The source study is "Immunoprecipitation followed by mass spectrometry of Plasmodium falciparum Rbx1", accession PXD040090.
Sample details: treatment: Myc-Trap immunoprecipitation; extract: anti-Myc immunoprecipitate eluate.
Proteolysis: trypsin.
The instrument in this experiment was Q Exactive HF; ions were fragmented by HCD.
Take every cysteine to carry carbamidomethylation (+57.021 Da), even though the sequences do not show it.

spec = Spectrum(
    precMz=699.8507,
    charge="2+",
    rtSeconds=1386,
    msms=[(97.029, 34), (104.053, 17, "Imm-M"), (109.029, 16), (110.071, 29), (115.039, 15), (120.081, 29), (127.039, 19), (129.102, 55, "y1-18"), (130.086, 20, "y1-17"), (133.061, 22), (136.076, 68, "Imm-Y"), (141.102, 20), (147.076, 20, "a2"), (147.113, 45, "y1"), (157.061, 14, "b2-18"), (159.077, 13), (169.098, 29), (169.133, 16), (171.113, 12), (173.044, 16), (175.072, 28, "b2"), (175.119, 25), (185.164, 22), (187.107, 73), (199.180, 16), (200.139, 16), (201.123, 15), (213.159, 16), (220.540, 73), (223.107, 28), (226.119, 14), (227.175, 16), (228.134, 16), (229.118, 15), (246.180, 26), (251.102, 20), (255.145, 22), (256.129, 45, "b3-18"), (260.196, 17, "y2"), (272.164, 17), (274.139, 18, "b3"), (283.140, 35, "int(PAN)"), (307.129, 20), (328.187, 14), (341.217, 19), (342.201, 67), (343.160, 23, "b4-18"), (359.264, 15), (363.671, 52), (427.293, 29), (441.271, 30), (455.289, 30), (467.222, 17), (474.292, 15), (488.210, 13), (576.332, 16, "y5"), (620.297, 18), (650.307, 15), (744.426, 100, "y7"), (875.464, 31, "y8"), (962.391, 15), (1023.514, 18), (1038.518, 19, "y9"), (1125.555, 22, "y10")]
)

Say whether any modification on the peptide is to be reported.
No, none to report.

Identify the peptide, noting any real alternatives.
SSVSYMPANTTLK (99%)

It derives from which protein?
Protein transport protein Sec24A (PF3D7_1361100, C0H5J6), residues 177 to 189.

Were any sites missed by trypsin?
It has none.

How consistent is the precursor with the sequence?
The error is +0.6 ppm, given a calculated m/z of 699.8503.